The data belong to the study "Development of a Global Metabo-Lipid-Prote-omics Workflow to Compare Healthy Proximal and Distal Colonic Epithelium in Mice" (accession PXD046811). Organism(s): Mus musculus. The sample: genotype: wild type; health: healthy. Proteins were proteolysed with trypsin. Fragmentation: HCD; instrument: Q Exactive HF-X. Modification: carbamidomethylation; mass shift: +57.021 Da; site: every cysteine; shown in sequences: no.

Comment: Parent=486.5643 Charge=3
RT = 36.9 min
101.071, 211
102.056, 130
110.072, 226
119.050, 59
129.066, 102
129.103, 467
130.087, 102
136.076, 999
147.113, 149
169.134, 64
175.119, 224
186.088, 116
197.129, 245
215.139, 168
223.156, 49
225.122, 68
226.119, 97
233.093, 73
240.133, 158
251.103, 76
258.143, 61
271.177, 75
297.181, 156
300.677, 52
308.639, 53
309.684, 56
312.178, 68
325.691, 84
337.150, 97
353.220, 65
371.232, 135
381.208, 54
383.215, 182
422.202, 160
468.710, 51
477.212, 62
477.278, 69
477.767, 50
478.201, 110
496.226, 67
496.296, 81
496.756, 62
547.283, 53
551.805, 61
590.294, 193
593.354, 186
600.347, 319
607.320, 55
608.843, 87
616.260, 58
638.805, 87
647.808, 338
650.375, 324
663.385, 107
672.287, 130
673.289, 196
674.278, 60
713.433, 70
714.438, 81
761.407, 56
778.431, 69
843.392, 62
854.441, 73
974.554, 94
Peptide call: YDSTHYKETWK - 0.90
Modified residues: none; Monoisotopic mass: 1456.6623 Da; Mass error: +6.0 ppm; Share of listed intensity explained: 34%; Bond coverage: 4 of 10; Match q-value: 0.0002; Taxon: Mus musculus
Fragment assignments: 147.113 y1, 854.441 y6, 590.294 y9²⁺, 647.808 y10²⁺, 129.103 y1-H2O, 130.087 y1-NH3, 638.805 y10-H2O²⁺, 251.103 a2, 102.056 E immonium, 110.072 H immonium, 136.076 Y immonium
Probable second peptide in the scan: ELNKPVQGPLAHR (3+, m/z 486.94): 175.119 y1, 312.178 y2, 383.215 y3, 496.296 y4, 593.354 y5, 650.375 y6, 778.431 y7, 974.554 y9